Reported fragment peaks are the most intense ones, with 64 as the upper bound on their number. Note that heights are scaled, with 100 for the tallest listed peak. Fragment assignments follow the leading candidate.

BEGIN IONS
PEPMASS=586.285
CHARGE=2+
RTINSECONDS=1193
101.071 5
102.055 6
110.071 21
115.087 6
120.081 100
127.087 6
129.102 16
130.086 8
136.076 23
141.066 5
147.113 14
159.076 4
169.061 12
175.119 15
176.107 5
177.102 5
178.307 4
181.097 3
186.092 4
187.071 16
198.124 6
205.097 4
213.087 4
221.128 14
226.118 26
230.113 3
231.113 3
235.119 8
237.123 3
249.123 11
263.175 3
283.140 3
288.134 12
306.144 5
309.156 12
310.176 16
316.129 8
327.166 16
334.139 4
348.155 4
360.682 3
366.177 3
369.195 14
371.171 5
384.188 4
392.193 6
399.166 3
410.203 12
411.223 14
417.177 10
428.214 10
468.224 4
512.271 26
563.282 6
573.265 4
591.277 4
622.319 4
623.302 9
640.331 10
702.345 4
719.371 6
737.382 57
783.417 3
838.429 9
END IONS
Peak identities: 147.113: y1, 310.176: y2, 411.223: y3, 512.271: y4, 640.331: y5, 737.382: y6, 369.195: y6(2+), 838.429: y7, 187.071: b2, 334.139: b3, 129.102: y1-H2O, 130.086: y1-NH3, 622.319: y5-H2O, 623.302: y5-NH3, 719.371: y6-H2O, 360.682: y6-NH3(2+), 169.061: b2-H2O, 316.129: b3-H2O, 417.177: b4-H2O, 102.055: a1, 159.076: a2, 306.144: a3, 177.102: GF-CO internal, 198.124: PQ-CO internal, 205.097: GF internal, 221.128: FT-CO internal, 226.118: PQ internal, 230.113: QT internal, 231.113: FT-H2O internal, 249.123: FT internal, 309.156: TPQ-H2O internal, 327.166: TPQ internal, 428.214: TPQT internal, 591.277: PQTTY internal, 101.071: Imm-Q, 120.081: Imm-F, 136.076: Imm-Y
Rank 1: EGFTPQTTYK (very high, 99%)
Modifications: none; Elemental formula: C53H78N12O18; Measured neutral mass: 1170.555 Da; Residues the ladder does not order: E1-G2

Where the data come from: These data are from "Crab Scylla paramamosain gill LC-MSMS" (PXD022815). Organism(s): Scylla paramamosain. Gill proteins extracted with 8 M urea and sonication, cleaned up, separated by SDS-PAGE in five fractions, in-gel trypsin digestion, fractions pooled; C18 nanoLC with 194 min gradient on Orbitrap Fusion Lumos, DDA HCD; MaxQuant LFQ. The protease here was trypsin. The spectra come from Orbitrap Fusion Lumos, and fragmentation was by HCD.